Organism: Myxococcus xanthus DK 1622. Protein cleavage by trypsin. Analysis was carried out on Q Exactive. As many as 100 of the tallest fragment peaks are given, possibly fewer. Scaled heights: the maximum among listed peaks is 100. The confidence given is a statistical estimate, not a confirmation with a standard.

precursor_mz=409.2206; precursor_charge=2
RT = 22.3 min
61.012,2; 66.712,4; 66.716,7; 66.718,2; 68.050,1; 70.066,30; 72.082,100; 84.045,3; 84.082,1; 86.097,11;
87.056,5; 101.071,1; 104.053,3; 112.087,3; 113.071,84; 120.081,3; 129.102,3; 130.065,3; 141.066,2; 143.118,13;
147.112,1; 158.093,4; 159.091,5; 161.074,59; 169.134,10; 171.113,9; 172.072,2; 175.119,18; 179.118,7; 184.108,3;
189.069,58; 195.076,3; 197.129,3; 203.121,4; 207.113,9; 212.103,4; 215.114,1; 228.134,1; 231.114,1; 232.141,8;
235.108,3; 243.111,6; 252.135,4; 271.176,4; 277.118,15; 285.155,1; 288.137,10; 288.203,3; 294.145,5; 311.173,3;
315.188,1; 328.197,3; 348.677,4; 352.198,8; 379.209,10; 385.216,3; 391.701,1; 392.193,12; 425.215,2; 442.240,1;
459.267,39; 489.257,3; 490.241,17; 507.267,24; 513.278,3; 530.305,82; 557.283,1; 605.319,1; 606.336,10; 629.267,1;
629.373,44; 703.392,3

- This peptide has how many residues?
  8 residues long.

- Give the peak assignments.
  175.119 → y1
288.203 → y2
459.267 → y4
530.305 → y5
629.373 → y6
315.188 → y6++
189.069 → b2
288.137 → b3
158.093 → y1-NH3
271.176 → y2-NH3
385.216 → y3-NH3
442.240 → y4-NH3
513.278 → y5-NH3
161.074 → a2
143.118 → int. VA-CO
171.113 → int. VA
172.072 → int. GN
203.121 → int. MV-CO
228.134 → int. NL
231.114 → int. MV
285.155 → int. GNL
72.082 → immonium V
86.097 → immonium L/I
87.056 → immonium N
104.053 → immonium M
112.087 → immonium R-NH3

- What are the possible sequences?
  - GMVAGNLR (99%)

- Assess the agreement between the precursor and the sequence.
  The expected m/z is 409.2211, making the error -1.2 ppm.